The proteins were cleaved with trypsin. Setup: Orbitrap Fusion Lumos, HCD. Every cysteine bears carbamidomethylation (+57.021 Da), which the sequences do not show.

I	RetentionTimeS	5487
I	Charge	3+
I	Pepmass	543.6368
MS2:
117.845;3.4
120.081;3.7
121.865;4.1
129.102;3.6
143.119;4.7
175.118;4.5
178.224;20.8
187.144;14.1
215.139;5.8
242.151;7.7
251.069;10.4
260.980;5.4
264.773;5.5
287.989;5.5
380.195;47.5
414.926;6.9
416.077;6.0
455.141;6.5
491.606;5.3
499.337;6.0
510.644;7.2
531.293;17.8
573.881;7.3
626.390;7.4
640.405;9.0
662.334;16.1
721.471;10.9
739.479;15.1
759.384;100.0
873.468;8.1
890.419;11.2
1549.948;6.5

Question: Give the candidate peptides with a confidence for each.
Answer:
  TLLQIAVMPMLNER 99%

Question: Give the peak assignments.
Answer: [(175.118, "y1"), (187.144, "a2"), (215.139, "b2"), (242.151, "LQ internal"), (380.195, "y6++"), (531.293, "y4"), (640.405, "b6"), (662.334, "y5"), (721.471, "b7-H2O"), (739.479, "b7"), (759.384, "y6"), (890.419, "y7")]